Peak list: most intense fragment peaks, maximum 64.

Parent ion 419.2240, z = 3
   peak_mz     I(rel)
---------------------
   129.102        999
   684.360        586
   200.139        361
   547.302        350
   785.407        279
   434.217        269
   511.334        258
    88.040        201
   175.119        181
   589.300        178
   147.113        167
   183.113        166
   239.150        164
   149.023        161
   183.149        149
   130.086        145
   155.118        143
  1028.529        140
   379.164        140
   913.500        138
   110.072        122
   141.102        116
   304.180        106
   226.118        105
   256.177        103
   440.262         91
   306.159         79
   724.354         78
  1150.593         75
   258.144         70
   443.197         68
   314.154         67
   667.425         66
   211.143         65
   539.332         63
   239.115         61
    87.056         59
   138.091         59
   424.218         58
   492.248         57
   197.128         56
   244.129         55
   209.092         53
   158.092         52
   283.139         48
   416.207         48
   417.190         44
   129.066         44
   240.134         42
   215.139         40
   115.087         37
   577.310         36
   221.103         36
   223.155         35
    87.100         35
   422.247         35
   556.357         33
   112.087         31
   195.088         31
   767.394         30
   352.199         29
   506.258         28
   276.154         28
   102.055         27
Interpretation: NIDKTHIQMR
Certainty: high
PTMs: none | Molecular formula: C52H90N18O16S | Theoretical neutral mass: 1254.6503 Da | Intensity explained: 39% | Backbone bonds with an ion: 8 of 9 | From protein: tRNA uridine 5-carboxymethylaminomethyl modification enzyme MnmG (gidA, A0A0B6AUX7) | Residues: 74-83 | Taxon: Priestia megaterium
Ion assignments: {"a1": 87.056, "imm D": 88.040, "imm H": 110.072, "imm R-NH3": 112.087, "y1-NH3": 158.092, "y1": 175.119, "a2": 200.139, "y2": 306.159, "int THI": 352.199, "y3-H2O": 416.207, "y3-NH3": 417.190, "y3": 434.217, "y8-NH3²⁺": 506.258, "y4": 547.302, "y5": 684.360, "y6-H2O": 767.394, "y6": 785.407, "y7": 913.500, "y8": 1028.529}
Looks chimeric with: VRPSVKPICEK (3+), giving y1 147.113, b2 256.177, y2 276.154, y3 379.164, b4 440.262, y4 492.248, b5 539.332, y5 589.300, b6 667.425

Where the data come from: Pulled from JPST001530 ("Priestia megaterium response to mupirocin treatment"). The sample under study is from Priestia megaterium NBRC 15308 = ATCC 14581. Sample conditions: strain: NBRC 15308 (ATCC 14581). Proteolysis: trypsin. For these measurements the instrument was Q Exactive.